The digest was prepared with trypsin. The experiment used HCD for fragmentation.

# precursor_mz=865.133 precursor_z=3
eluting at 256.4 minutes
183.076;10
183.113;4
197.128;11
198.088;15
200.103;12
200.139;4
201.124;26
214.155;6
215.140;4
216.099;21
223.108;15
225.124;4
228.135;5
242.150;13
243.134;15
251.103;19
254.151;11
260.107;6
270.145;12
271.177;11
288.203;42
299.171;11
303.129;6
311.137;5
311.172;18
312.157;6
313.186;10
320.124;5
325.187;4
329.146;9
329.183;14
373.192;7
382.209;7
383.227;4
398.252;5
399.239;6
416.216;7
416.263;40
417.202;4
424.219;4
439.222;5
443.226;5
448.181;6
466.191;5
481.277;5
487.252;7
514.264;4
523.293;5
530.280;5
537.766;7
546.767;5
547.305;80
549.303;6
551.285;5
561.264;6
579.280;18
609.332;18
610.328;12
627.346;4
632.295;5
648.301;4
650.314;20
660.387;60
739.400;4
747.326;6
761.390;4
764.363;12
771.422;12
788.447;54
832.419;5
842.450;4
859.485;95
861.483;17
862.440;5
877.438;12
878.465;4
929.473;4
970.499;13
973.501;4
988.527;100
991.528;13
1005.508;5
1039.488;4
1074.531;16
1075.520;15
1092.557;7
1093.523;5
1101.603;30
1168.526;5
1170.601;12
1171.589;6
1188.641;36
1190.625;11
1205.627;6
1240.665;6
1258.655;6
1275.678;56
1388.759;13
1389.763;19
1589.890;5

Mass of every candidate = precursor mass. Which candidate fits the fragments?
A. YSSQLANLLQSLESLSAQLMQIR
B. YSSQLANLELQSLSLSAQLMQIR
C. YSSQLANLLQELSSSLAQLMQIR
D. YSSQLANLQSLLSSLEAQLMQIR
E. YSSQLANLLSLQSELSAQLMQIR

YSSQLANLQSLLSSLEAQLMQIR, listed as D. b and y ion matches: 15 for A, 12 for B, 12 for C, 19 for D and 15 for E.

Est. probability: 99%
Assigned peaks:
int. SL-H2O	183.113
int. SQ-H2O	198.088
int. AQ	200.103
int. NL-CO	200.139
int. SL	201.124
int. QL-CO	214.155
int. LE-CO	215.140
int. SQ	216.099
a2	223.108
int. LE-H2O	225.124
int. NL	228.135
int. QL	242.150
int. LE	243.134
b2	251.103
int. MQ	260.107
y2-NH3	271.177
y2	288.203
int. LAN	299.171
int. SSQ	303.129
int. EAQ-H2O	311.137
int. SQL-H2O	311.172
int. QLA	313.186
b3-H2O	320.124
int. EAQ	329.146
int. SQL	329.183
int. QLM	373.192
y3-H2O	398.252
y3-NH3	399.239
int. SSQL	416.216
y3	416.263
int. SSLE	417.202
int. NLQS	443.226
b4-H2O	448.181
b4	466.191
y4-NH3	530.280
y4	547.305
a5	551.285
b5-H2O	561.264
b5	579.280
b6	650.314
y5	660.387
b7-NH3	747.326
b7	764.363
y6-NH3	771.422
y6	788.447
y7-NH3	842.450
y7	859.485
b8	877.438
y8	988.527
b9	1005.508
b10-H2O	1074.531
b10-NH3	1075.520
y9	1101.603
y10	1188.641
b11	1205.627
y11-NH3	1258.655
y11	1275.678
y12	1388.759
y12 iso1	1389.763